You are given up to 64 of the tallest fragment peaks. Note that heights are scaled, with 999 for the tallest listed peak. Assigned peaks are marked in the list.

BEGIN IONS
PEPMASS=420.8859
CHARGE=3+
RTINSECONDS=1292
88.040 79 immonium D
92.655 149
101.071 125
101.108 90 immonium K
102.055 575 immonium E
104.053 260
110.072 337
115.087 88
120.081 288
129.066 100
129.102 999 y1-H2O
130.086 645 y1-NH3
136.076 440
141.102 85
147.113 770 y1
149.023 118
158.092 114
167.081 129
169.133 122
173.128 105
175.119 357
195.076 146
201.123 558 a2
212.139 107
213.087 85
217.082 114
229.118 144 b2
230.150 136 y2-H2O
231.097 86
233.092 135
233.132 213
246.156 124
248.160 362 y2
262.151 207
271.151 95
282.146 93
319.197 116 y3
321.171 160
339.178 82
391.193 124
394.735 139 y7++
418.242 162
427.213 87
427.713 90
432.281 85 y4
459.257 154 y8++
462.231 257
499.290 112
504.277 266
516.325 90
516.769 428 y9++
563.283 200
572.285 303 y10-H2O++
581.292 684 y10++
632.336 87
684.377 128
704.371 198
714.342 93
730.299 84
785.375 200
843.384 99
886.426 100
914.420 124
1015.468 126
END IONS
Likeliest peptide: VEDEARELATK [99%]
Mods: none
Chemical formula: C52H89N15O21
Calculated mass: 1259.6357 Da
Mass error: +0.1 ppm
Cleavages seen: 8 of 10
Neutral mass: 1259.636 Da
Stretches of unproven order: A5-E7

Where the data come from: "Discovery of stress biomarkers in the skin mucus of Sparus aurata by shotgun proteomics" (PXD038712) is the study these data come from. The sample comes from Sparus aurata. Conditions of this sample: material: skin mucus; treatment: hypoxia. The sample was digested using trypsin. Note that the instrument was Q Exactive.